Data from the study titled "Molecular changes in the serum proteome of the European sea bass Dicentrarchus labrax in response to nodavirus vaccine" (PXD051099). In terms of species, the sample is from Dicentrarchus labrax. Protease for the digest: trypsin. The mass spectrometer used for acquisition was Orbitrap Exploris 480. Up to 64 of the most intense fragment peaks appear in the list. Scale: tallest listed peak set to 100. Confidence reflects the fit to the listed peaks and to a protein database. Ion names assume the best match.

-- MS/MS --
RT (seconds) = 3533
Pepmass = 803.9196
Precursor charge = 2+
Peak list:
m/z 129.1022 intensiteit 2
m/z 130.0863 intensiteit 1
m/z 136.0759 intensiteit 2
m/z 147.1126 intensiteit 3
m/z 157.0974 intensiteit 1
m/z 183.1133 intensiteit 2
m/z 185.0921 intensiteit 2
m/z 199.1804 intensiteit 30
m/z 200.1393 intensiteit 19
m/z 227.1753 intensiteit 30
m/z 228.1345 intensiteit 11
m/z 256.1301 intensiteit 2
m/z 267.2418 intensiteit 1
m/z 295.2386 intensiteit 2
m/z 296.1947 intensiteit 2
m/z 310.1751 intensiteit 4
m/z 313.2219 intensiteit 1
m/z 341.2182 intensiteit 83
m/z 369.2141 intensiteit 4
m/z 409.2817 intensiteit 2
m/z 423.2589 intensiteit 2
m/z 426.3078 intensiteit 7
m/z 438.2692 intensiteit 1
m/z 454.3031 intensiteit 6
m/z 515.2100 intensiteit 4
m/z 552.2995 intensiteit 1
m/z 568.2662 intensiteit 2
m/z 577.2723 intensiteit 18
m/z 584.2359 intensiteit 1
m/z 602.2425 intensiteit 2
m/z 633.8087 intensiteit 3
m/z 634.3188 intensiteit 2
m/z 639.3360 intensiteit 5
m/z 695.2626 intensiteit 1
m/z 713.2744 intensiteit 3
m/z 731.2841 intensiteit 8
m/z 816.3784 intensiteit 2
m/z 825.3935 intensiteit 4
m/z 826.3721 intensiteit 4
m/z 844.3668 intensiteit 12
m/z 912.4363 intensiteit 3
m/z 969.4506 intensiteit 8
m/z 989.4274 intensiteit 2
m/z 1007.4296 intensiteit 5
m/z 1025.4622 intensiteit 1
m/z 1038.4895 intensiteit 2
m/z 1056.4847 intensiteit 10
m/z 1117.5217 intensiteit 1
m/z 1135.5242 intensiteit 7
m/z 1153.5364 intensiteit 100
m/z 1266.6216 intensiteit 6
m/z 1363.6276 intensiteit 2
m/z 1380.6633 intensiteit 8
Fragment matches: y11 1153.5364, b3 341.2182, b2 227.1753, a2 199.1804, IN-CO internal 200.1393, y11^2 577.2723, IN internal 228.1345, y10 1056.4847, y13 1380.6633, y9 969.4506, a4 426.3078, y11-H2O 1135.5242, b4 454.3031, y12 1266.6216, y5 639.3360, y2 310.1751, PSGSGE internal 515.2100, y7 825.3935, y12^2 633.8087, y1 147.1126, y8 912.4363, PS internal 185.0921, imm Y 136.0759, y1-H2O 129.1022, y11-H2O^2 568.2662, y13-NH3 1363.6276, y3 423.2589, y1-NH3 130.0863, INLP internal 438.2692, PS-CO internal 157.0974, a3 313.2219, y4 552.2995
Likeliest peptide: LINLPSGSGESEIYK [near certain]
Modified residues: none
Monoisotopic mass: 1605.8250 Da
Precursor mass error: -0.2 ppm
Matched intensity: 87%
Bond coverage: 12 of 14
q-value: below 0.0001
Stretches of unproven order: G9-E10